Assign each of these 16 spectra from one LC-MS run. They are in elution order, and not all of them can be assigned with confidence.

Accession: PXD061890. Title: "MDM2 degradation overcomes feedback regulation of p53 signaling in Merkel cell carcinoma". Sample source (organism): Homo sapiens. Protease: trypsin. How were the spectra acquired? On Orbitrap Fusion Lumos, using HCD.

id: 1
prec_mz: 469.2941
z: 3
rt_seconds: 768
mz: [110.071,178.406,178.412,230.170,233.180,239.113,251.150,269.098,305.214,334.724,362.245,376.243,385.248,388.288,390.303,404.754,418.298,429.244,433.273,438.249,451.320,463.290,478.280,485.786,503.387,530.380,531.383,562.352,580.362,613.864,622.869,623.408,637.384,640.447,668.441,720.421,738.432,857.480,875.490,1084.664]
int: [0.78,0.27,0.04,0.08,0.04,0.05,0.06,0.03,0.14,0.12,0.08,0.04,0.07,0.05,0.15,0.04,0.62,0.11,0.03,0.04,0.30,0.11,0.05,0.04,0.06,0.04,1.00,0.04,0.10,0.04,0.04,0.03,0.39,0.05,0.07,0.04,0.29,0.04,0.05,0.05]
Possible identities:
* [+304.2071]-IIHTGEK[+304.2071] (0.45)
* [+304.2071]-LIHTGEK[+304.2071] (0.25)
* [+304.2071]-ILHTGEK[+304.2071] (0.25)
* [+304.2071]-LLHTGEK[+304.2071] (0.05)
Explained peaks (top candidate): {"immonium H": 110.071, "internal HT": 239.113, "internal IH": 251.150, "cleaved tag": 305.214, "b3^2": 334.724, "b4-H2O^2": 376.243, "b4^2": 385.248, "a1": 390.303, "b5-H2O^2": 404.754, "b1": 418.298, "y5-H2O^2": 429.244, "y5^2": 438.249, "y1": 451.320, "precursor-H2O^3": 463.290, "b6^2": 478.280, "y6-H2O^2": 485.786, "a2": 503.387, "b2": 531.383, "y2-H2O": 562.352, "y2": 580.362, "y3": 637.384, "a3": 640.447, "b3": 668.441, "y4-H2O": 720.421, "y4": 738.432, "y5-H2O": 857.480, "y5": 875.490}

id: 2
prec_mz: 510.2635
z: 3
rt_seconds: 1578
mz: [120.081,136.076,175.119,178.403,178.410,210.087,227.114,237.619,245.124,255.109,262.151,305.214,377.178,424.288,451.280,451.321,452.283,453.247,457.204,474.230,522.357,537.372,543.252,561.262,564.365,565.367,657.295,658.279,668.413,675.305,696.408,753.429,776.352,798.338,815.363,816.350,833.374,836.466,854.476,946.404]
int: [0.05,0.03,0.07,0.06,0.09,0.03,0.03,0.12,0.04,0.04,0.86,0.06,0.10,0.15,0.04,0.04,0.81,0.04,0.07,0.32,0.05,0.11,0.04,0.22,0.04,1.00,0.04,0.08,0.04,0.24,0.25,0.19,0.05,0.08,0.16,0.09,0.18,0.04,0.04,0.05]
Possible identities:
* [+304.2071]-FLMGTNSPDSR (0.99)
Share of listed intensity explained: 91%
Cleavages seen: 10 of 10
Protein's organism: Homo sapiens
Residues the ladder does not order: none
Explained peaks: {"immonium F": 120.081, "y1": 175.119, "y4^2": 237.619, "y2-NH3": 245.124, "y2": 262.151, "cleaved tag": 305.214, "y3": 377.178, "a1": 424.288, "b1": 452.283, "y4-NH3": 457.204, "y4": 474.230, "a2": 537.372, "y5-H2O": 543.252, "y5": 561.262, "b2": 565.367, "y6-H2O": 657.295, "y6-NH3": 658.279, "a3": 668.413, "y6": 675.305, "b3": 696.408, "b4": 753.429, "y7": 776.352, "y8-H2O": 815.363, "y8-NH3": 816.350, "y8": 833.374, "b5-H2O": 836.466, "b5": 854.476, "y9-H2O": 946.404}

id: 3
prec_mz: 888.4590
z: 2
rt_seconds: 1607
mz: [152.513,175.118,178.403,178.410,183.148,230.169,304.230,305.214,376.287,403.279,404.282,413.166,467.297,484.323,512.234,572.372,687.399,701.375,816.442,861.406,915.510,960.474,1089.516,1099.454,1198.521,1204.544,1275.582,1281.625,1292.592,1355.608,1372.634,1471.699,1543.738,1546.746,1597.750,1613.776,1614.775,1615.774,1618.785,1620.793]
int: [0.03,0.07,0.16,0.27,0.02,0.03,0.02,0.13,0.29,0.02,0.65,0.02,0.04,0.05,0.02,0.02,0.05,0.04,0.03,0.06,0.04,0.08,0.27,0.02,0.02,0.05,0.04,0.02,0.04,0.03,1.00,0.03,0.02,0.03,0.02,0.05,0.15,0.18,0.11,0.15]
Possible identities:
* [+304.2071]-VPADEVC[+57.0215]GC[+57.0215]PLVR (0.99)
Share of listed intensity explained: 69%
Cleavages seen: 9 of 12
Protein's organism: Homo sapiens
Residues the ladder does not order: G8-C9, P10-V12
Explained peaks: {"y1": 175.118, "cleaved tag": 305.214, "a1": 376.287, "b1": 404.282, "internal PADE": 413.166, "y4-NH3": 467.297, "y4": 484.323, "internal PADEV": 512.234, "b3": 572.372, "b4": 687.399, "y6": 701.375, "b5": 816.442, "y7": 861.406, "b6": 915.510, "y8": 960.474, "y9": 1089.516, "y10": 1204.544, "y11": 1275.582, "b9": 1292.592, "y12-NH3": 1355.608, "y12": 1372.634}

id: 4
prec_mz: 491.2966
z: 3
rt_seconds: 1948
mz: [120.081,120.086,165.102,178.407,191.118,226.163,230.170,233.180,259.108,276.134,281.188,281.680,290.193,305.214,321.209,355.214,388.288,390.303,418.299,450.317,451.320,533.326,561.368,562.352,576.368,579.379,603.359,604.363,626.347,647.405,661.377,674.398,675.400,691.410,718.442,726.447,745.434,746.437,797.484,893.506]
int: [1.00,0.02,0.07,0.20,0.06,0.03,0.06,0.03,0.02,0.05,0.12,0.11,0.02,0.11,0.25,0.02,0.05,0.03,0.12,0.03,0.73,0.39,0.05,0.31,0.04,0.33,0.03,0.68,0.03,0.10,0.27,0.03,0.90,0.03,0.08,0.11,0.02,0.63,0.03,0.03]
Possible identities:
* [+304.2071]-LDAAAFQK[+304.2071] (0.99)
Share of listed intensity explained: 82%
Cleavages seen: 7 of 7
Protein's organism: Homo sapiens
Residues the ladder does not order: none
Explained peaks: {"immonium F": 120.081, "y1^2": 226.163, "internal FQ": 276.134, "y2-NH3^2": 281.680, "y2^2": 290.193, "cleaved tag": 305.214, "y3-NH3^2": 355.214, "a1": 390.303, "b1": 418.299, "y1": 451.320, "b2": 533.326, "y2-H2O": 561.368, "y2-NH3": 562.352, "a3": 576.368, "y2": 579.379, "b3": 604.363, "a4": 647.405, "b4": 675.400, "a5": 718.442, "y3": 726.447, "b5": 746.437, "y4": 797.484, "b6": 893.506}

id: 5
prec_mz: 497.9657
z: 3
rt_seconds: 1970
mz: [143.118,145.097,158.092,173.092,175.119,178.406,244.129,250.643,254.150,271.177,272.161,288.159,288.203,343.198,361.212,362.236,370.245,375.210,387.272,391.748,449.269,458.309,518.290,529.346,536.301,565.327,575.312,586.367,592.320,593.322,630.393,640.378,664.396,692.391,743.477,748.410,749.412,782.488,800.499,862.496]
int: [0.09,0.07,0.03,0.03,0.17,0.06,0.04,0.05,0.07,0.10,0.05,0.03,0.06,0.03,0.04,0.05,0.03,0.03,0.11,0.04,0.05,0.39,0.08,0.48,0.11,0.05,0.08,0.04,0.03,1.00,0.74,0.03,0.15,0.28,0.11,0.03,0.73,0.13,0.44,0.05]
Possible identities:
* [+304.2071]-GSSGVGLTAAVLR (0.99)
Share of listed intensity explained: 93%
Cleavages seen: 12 of 12
Protein's organism: Homo sapiens
Residues the ladder does not order: none
Explained peaks: {"internal TA-CO": 145.097, "y1-NH3": 158.092, "internal TA": 173.092, "y1": 175.119, "internal SGV": 244.129, "internal GLT-H2O": 254.150, "y2-NH3": 271.177, "internal GLT": 272.161, "y2": 288.203, "internal GLTA": 343.198, "b1": 362.236, "y3-NH3": 370.245, "y3": 387.272, "y8-H2O^2": 391.748, "b2": 449.269, "y4": 458.309, "b3-H2O": 518.290, "y5": 529.346, "b3": 536.301, "a4": 565.327, "b4-H2O": 575.312, "b4": 593.322, "y6": 630.393, "a5": 664.396, "b5": 692.391, "y7": 743.477, "b6": 749.412, "y8-H2O": 782.488, "y8": 800.499, "b7": 862.496}

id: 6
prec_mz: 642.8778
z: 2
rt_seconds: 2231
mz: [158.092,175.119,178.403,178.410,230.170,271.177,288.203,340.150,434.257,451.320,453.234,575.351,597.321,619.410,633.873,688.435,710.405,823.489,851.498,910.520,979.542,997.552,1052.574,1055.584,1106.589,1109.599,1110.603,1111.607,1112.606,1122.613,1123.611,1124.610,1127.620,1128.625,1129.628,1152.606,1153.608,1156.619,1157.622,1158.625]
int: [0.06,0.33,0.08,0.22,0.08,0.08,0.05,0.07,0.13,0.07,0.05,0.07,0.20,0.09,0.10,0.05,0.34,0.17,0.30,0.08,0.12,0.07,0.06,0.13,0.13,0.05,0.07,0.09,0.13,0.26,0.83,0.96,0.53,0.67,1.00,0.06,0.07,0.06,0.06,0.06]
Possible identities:
* [+304.2071]-EYILSSLR (0.99)
Share of listed intensity explained: 27%
Cleavages seen: 7 of 7
Protein's organism: Homo sapiens
Residues the ladder does not order: none
Explained peaks: {"y1-NH3": 158.092, "y1": 175.119, "y2-NH3": 271.177, "y2": 288.203, "b1": 434.257, "y5": 575.351, "b2": 597.321, "precursor-H2O^2": 633.873, "y6": 688.435, "b3": 710.405, "b4": 823.489, "y7": 851.498, "b5": 910.520, "b6-H2O": 979.542, "b6": 997.552}

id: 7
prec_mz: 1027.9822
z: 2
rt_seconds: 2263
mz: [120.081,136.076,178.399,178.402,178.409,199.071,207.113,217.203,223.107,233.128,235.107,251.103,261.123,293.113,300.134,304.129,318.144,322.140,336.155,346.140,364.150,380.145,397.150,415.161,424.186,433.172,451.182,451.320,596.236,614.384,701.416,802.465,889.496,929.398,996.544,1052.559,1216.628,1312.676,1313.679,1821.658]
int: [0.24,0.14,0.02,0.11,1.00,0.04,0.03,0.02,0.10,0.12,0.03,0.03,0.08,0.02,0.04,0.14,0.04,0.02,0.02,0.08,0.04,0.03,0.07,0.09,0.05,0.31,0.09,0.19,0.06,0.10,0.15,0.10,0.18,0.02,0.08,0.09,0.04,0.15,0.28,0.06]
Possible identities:
* [+42.0106]-SSFSYEPYYSTSYK[+304.2071] (0.99)
Share of listed intensity explained: 59%
Cleavages seen: 9 of 13
Protein's organism: Homo sapiens
Residues the ladder does not order: S1-F3, Y5-E6, P7-Y8
Explained peaks: {"immonium F": 120.081, "immonium Y": 136.076, "b2-H2O": 199.071, "internal SF-CO": 207.113, "internal SY-CO": 223.107, "internal PY-CO": 233.128, "internal SF": 235.107, "internal SY": 251.103, "internal PY": 261.123, "internal YE": 293.113, "internal SFS-H2O": 304.129, "internal SFS": 322.140, "a3": 336.155, "b3-H2O": 346.140, "b3": 364.150, "internal SYE": 380.145, "internal PYY": 424.186, "b4-H2O": 433.172, "b4": 451.182, "y1": 451.320, "b5-H2O": 596.236, "y2": 614.384, "y3": 701.416, "y4": 802.465, "y5": 889.496, "y6": 1052.559, "y8": 1312.676}

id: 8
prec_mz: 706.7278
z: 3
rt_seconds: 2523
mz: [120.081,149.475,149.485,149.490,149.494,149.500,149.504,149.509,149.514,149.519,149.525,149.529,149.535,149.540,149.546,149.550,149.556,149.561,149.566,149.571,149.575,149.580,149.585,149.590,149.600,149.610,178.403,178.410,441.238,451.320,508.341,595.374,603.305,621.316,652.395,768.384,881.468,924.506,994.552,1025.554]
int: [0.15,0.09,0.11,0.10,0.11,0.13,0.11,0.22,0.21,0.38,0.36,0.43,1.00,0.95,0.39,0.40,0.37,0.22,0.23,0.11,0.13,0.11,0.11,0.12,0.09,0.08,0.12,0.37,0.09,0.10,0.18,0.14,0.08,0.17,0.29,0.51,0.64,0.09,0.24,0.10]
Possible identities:
* [+304.2071]-DNSFLIVTGNTGSGK[+304.2071] (0.99)
Share of listed intensity explained: 27%
Cleavages seen: 10 of 14
Protein's organism: Homo sapiens
Residues the ladder does not order: D1-S3, G9-T11
Explained peaks: {"immonium F": 120.081, "y1": 451.320, "y2": 508.341, "y3": 595.374, "b3-H2O": 603.305, "b3": 621.316, "y4": 652.395, "b4": 768.384, "b5": 881.468, "y7": 924.506, "b6": 994.552, "y8": 1025.554}

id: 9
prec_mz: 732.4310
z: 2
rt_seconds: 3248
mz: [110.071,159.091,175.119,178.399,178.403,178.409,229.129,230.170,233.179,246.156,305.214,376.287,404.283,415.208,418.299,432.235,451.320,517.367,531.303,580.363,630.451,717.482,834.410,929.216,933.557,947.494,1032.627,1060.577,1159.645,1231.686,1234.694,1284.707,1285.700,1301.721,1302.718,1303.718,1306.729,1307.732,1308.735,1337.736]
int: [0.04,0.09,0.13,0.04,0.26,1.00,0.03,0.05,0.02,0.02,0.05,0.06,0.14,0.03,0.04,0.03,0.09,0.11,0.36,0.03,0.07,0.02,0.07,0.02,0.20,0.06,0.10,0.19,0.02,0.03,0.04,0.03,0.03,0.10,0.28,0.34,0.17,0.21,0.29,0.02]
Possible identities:
* [+304.2071]-VLISTDVWAR (0.99)
Share of listed intensity explained: 36%
Cleavages seen: 8 of 9
Protein's organism: Homo sapiens
Residues the ladder does not order: T5-D6
Explained peaks: {"immonium W": 159.091, "y1": 175.119, "y2-NH3": 229.129, "y2": 246.156, "cleaved tag": 305.214, "a1": 376.287, "b1": 404.283, "y3-NH3": 415.208, "y3": 432.235, "b2": 517.367, "y4": 531.303, "b3": 630.451, "b4": 717.482, "y7": 834.410, "b6": 933.557, "y8": 947.494, "b7": 1032.627, "y9": 1060.577}

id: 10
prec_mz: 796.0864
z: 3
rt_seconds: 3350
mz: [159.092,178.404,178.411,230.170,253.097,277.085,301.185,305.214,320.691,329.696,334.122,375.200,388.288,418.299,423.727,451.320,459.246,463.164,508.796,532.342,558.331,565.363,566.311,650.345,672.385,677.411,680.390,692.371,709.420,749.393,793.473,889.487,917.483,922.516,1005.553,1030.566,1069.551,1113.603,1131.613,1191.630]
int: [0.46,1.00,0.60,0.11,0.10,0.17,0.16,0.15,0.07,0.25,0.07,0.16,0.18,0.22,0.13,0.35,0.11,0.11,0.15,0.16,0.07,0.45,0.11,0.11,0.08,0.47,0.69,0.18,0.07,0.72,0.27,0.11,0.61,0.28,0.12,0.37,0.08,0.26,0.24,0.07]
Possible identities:
* [+304.2071]-INC[+57.0215]GPALTWM[+15.9949]EIDNK[+304.2071] (0.99)
Share of listed intensity explained: 61%
Cleavages seen: 13 of 14
Protein's organism: Homo sapiens
Residues the ladder does not order: P5-A6
Explained peaks: {"immonium W": 159.092, "internal M[+15.9949]E": 277.085, "cleaved tag": 305.214, "internal WM[+15.9949]": 334.122, "b1": 418.299, "y1": 451.320, "internal WM[+15.9949]E": 463.164, "b2": 532.342, "y2": 565.363, "y3": 680.390, "b3": 692.371, "b4": 749.393, "y4": 793.473, "a6": 889.487, "b6": 917.483, "y5": 922.516, "y6-CH4SO": 1005.553, "b7": 1030.566, "y6": 1069.551, "b8-H2O": 1113.603, "b8": 1131.613, "y7-CH4SO": 1191.630}

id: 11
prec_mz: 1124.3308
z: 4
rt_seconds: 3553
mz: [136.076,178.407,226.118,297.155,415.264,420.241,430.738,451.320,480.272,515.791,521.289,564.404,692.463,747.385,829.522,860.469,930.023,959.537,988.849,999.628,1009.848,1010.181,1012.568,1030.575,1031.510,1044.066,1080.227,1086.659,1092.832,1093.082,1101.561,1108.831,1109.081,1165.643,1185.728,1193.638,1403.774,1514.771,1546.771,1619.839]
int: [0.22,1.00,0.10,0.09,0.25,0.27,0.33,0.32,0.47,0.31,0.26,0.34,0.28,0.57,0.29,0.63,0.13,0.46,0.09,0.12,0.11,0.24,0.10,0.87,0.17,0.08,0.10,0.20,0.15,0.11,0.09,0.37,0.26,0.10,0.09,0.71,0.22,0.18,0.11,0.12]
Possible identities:
* [+304.2071]-DTPELVAYPLPQASSSYM[+15.9949]HGGNPSGSVVM[+15.9949]VSGLHQLK[+304.2071] (0.90)
Share of listed intensity explained: 61%
Cleavages seen: 17 of 36
Protein's organism: Homo sapiens
Residues the ladder does not order: P3-E4, P9-L10, P11-H19, G20-N22, P23-M29, G32-L33
Explained peaks: {"immonium Y": 136.076, "internal PQ": 226.118, "internal PQA": 297.155, "y4^2": 415.264, "b1": 420.241, "y1": 451.320, "b2": 521.289, "y2": 564.404, "y3": 692.463, "b4": 747.385, "y4": 829.522, "b5": 860.469, "y15^2": 930.023, "b6": 959.537, "y6": 999.628, "b7-H2O": 1012.568, "b7": 1030.575, "y18^2": 1044.066, "y7": 1086.659, "a8": 1165.643, "y8": 1185.728, "b8": 1193.638, "b10": 1403.774}

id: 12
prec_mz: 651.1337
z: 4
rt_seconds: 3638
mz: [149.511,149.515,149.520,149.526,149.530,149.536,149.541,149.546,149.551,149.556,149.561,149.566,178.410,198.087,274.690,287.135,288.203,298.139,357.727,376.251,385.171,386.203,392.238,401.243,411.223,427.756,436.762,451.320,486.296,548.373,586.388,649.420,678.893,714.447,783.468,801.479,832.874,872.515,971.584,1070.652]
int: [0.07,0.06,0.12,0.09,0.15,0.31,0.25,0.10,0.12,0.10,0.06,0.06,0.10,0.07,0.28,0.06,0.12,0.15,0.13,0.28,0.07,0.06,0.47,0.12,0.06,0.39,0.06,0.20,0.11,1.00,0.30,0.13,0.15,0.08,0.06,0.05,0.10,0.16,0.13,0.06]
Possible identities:
* [+304.2071]-APLQSAVVTNAVSPAELTPK[+304.2071] (0.99)
Share of listed intensity explained: 48%
Cleavages seen: 10 of 19
Protein's organism: Homo sapiens
Residues the ladder does not order: P2-L3, T9-L17
Explained peaks: {"y2^2": 274.690, "internal QSA": 287.135, "internal PAE": 298.139, "b1": 376.251, "internal SPAE": 385.171, "internal QSAV": 386.203, "internal PAEL": 411.223, "y1": 451.320, "y2": 548.373, "b3": 586.388, "y3": 649.420, "b4": 714.447, "b5-H2O": 783.468, "b5": 801.479, "b6": 872.515, "b7": 971.584, "b8": 1070.652}

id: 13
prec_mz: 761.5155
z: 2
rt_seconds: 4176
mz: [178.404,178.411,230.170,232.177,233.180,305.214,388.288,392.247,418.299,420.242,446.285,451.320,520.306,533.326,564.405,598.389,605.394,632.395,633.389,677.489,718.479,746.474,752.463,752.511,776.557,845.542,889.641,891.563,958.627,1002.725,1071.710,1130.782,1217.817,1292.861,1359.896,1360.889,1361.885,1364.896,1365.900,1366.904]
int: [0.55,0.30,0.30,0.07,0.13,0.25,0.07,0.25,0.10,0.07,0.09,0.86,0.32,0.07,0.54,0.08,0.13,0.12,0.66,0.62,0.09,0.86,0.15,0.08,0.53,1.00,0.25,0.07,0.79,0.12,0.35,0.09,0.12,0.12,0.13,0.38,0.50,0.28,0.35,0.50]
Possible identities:
* [+304.2071]-SQLIVLLK[+304.2071] (0.99)
Share of listed intensity explained: 63%
Cleavages seen: 7 of 7
Protein's organism: Homo sapiens
Residues the ladder does not order: none
Explained peaks: {"cleaved tag": 305.214, "b1": 392.247, "y1": 451.320, "b2": 520.306, "y2": 564.405, "a3": 605.394, "b3": 633.389, "y3": 677.489, "a4": 718.479, "b4": 746.474, "precursor-H2O^2": 752.511, "y4": 776.557, "b5": 845.542, "y5": 889.641, "b6": 958.627, "y6": 1002.725, "b7": 1071.710, "y7": 1130.782}

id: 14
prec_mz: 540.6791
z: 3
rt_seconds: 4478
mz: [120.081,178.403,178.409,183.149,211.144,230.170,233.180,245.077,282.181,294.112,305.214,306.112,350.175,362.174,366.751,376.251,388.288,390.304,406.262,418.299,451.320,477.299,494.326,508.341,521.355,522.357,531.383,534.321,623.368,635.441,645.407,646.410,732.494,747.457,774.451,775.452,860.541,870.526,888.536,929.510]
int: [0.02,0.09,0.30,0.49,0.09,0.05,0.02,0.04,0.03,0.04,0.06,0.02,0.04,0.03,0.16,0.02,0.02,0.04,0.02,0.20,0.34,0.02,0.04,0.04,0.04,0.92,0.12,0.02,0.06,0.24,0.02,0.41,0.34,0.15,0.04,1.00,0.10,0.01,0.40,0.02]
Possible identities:
* [+304.2071]-LLDELPIAK[+304.2071] (0.99)
Share of listed intensity explained: 84%
Cleavages seen: 8 of 8
Protein's organism: Homo sapiens
Residues the ladder does not order: none
Explained peaks: {"internal LP-CO": 183.149, "internal LP": 211.144, "internal DE": 245.077, "internal PIA": 282.181, "cleaved tag": 305.214, "y4^2": 366.751, "a1": 390.304, "b1": 418.299, "y1": 451.320, "y2": 522.357, "b2": 531.383, "y3": 635.441, "b3": 646.410, "y4": 732.494, "a4": 747.457, "b4": 775.452, "a5": 860.541, "b5-H2O": 870.526, "b5": 888.536}

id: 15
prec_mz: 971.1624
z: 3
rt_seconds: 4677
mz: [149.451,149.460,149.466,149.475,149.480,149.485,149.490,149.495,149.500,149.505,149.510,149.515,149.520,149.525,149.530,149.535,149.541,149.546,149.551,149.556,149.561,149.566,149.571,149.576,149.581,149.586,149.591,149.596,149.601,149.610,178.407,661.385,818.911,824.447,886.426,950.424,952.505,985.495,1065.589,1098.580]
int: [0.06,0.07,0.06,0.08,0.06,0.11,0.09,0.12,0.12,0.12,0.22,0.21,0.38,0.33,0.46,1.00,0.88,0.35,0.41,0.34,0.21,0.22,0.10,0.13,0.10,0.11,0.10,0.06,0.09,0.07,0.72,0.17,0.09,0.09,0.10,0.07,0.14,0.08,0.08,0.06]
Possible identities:
* [+304.2071]-GEAVYQIGVEDNGLLVGLAEEEM[+15.9949]R (0.60)
Explained peaks: {"b4": 661.385, "b5": 824.447, "y16-H2O^2": 886.426, "y8": 950.424, "b6": 952.505, "y9-CH4SO": 985.495, "b7": 1065.589, "y10-CH4SO": 1098.580}

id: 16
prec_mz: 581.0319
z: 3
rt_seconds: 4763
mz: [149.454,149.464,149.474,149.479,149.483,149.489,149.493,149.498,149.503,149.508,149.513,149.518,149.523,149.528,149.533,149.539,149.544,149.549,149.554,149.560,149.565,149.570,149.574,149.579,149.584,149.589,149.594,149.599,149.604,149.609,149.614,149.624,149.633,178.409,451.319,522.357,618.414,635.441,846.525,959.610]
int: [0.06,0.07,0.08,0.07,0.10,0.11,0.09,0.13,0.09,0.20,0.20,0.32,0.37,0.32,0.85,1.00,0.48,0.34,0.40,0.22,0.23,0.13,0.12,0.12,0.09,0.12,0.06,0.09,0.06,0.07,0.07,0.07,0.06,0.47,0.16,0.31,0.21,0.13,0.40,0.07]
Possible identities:
* [+304.2071]-VTLLDLM[+15.9949]IAK[+304.2071] (0.99)
Share of listed intensity explained: 15%
Cleavages seen: 6 of 9
Protein's organism: Homo sapiens
Residues the ladder does not order: V1-L3, L4-D5
Explained peaks: {"y1": 451.319, "y2": 522.357, "b3": 618.414, "y3": 635.441, "b5": 846.525, "b6": 959.610}